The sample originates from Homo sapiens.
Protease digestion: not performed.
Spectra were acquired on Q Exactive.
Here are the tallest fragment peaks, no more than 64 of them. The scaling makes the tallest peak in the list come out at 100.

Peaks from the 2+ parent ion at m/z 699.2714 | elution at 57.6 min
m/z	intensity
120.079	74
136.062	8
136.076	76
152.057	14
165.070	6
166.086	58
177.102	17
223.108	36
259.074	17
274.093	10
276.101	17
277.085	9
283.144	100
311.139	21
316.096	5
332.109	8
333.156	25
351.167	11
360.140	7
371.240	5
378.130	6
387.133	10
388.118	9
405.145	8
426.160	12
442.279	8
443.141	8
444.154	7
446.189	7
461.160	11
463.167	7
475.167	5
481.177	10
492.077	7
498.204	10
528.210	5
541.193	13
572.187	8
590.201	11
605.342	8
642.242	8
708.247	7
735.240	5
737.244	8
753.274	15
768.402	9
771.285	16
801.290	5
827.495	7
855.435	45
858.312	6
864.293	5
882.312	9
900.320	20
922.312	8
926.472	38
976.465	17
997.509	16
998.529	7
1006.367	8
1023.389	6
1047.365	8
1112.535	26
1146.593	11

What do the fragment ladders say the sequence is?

Precursor neutral mass is 1396.528 Da (m/z 699.2714, charge state 2+).

y-ion series, C-terminus onward, starting at 19.018 (water plus a proton):
y1 166.086: +147.068 = F
y2 223.108: +57.022 = G
y3 351.167: +128.059 = Q
y4 498.204: +147.037 = M(+15.99)
The gap from the last y ion to the whole peptide (MH+) is 899.33, which corresponds to an open gap

b ions read from the N-terminal end; the starting point is a proton (1.007):
b2 311.139: +310.132 = possibly F + Y (order not shown)
b3 426.160: +115.021 = D
b4 541.193: +115.033 = D
b5 642.242: +101.049 = T
b6 771.285: +129.043 = E
b7 900.320: +129.035 = E
b8 1047.365: +147.045 = M(+15.99)
Beyond the last b ion, up to the whole peptide (MH+, less water): 332.16 = an open gap

These singly charged ions give only part of the sequence: <310.132>DDTEEM(+15.99)QGF.

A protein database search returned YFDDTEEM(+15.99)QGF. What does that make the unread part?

310.132 = YF (calculated 310.132)
Total: 1396.513 Da calculated, 1396.528 Da from the precursor.

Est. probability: 0.99
Fragment assignments: 120.079 is F immonium, 136.076 is Y immonium, 166.086 is y1, 223.108 is y2, 259.074 is EM(+15.99)-H2O internal, 276.101 is M(+15.99)Q internal, 277.085 is EM(+15.99) internal, 283.144 is a2, 311.139 is b2, 332.109 is DDT internal, 333.156 is y3-H2O, 351.167 is y3, 360.140 is TEE internal, 378.130 is FDD internal, 387.133 is EM(+15.99)Q-H2O internal, 405.145 is EM(+15.99)Q internal, 426.160 is b3, 475.167 is DTEE internal, 481.177 is y4-NH3, 498.204 is y4, 541.193 is b4, 642.242 is b5, 753.274 is b6-H2O, 771.285 is b6, 882.312 is b7-H2O, 900.320 is b7, 1023.389 is y9-CH4SO, 1047.365 is b8